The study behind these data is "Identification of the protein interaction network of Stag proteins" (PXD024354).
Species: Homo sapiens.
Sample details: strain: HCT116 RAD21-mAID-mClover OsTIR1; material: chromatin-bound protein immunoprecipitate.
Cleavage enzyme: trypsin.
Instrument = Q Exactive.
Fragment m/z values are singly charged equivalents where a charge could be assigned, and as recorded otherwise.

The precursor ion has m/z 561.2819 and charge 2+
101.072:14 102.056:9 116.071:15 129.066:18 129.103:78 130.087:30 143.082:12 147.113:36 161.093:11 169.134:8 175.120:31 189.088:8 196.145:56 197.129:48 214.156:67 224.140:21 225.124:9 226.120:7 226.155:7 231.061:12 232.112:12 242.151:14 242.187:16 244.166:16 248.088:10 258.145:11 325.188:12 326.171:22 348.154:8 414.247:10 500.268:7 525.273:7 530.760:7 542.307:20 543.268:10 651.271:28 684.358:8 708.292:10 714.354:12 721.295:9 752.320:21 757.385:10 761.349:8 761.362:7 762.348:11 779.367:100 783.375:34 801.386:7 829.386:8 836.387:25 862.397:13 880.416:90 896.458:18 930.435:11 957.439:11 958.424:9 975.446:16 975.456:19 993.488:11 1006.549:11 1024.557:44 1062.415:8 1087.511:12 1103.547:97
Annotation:
| m/z | ion |
|---|---|
| 147.113 | y1 |
| 779.367 | y6 |
| 880.416 | y7 |
| 242.151 | b2 |
| 975.446 | b8 |
| 129.103 | y1-H2O |
| 130.087 | y1-NH3 |
| 761.349 | y6-H2O |
| 762.348 | y6-NH3 |
| 862.397 | y7-H2O |
| 224.140 | b2-H2O |
| 225.124 | b2-NH3 |
| 325.188 | b3-H2O |
| 326.171 | b3-NH3 |
| 957.439 | b8-H2O |
| 958.424 | b8-NH3 |
| 101.072 | a1 |
| 214.156 | a2 |
Proposed sequence: QITPQQQEK plus a sodium ion in place of a proton (+21.982 Da), site not determined
Certainty: 90%
Protein match: DNA-dependent protein kinase catalytic subunit (PRKDC, P78527) | Protein positions: 1043-1051 | Taxon: Homo sapiens | Observed mass: 1120.549 Da